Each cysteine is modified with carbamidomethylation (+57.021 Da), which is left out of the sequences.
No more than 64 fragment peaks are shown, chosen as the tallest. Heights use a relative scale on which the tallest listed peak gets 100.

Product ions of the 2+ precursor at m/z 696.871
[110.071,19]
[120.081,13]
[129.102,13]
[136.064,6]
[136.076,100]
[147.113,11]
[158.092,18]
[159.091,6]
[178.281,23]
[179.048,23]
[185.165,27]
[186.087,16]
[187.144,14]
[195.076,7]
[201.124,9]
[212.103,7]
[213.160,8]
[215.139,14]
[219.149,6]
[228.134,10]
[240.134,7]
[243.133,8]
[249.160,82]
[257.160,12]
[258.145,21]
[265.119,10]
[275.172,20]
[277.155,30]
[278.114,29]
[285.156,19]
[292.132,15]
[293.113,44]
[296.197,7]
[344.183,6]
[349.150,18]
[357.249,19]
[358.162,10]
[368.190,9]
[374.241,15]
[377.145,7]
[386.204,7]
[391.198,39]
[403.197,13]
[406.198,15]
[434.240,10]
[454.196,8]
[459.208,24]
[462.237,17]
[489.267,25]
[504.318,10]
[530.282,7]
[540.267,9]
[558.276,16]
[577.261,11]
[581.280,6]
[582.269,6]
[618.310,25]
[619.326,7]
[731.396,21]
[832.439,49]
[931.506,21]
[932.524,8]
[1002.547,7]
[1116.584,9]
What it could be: {"LYNAVTIEDVQK": "secure"}
PTMs: none; Formula: C62H101N15O21; Calculated mass: 1391.7296 Da; Bond coverage: 10 of 11; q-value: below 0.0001; Protein: Phosphoserine aminotransferase (PSAT1, Q9Y617); Organism: Homo sapiens; Peptide ends: one end was not made by the enzyme
Fragment annotation: {"129.102": "y1-H2O", "136.076": "imm(Y)", "147.113": "y1", "158.092": "int. NA-CO", "186.087": "int. NA", "187.144": "int. TI-CO", "201.124": "int. VT", "215.139": "int. TI", "228.134": "int. VQ", "243.133": "int. IE", "249.160": "a2", "257.160": "y2-H2O", "258.145": "y2-NH3", "275.172": "y2", "277.155": "b2", "278.114": "int. YN", "285.156": "int. NAV", "344.183": "int. TIE", "349.150": "int. YNA", "358.162": "int. IED", "374.241": "y3", "386.204": "int. NAVT", "391.198": "b3", "434.240": "a4", "459.208": "int. TIED", "462.237": "b4", "489.267": "y4", "618.310": "y5", "731.396": "y6", "832.439": "y7", "931.506": "y8", "1002.547": "y9", "1116.584": "y10"}

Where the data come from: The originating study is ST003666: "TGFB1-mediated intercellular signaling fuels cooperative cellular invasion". Sample organism: Homo sapiens. Experimental condition: material: conditioned medium; strain: follower subpopulation. The proteins had been digested by trypsin. These are HCD spectra acquired on Thermo Orbitrap Fusion Lumos Tribrid.